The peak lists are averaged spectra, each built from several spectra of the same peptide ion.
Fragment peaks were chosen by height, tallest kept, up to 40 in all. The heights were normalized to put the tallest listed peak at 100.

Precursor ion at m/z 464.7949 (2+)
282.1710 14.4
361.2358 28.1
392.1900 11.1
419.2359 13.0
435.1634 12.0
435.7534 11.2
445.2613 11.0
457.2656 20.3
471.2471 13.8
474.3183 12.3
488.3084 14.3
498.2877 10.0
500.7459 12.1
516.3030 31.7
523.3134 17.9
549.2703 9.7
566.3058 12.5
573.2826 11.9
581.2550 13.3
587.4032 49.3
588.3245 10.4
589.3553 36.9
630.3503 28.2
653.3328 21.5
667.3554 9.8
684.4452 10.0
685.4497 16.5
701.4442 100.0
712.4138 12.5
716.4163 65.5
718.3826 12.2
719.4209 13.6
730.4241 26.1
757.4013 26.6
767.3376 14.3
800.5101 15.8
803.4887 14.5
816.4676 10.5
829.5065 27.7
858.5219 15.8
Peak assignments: y3 +LTK at 361.2358 | y4 +L at 474.3183 | y5 +L at 587.4032 | y6 +N at 701.4442 | y7 +V at 800.5101
Rank 1: AGVNLLLTK
Probability correct: 0.99
Modified residues: none; Chemical formula: C42H77N11O12; Calculated monoisotopic mass: 927.5753 Da; Matched intensity: 25%; Cleavages seen: 5 of 8; Order taken from the database: A1-G2, L7-K9

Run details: The biological source of the sample is Zea mays. Note that fragmentation was by CID.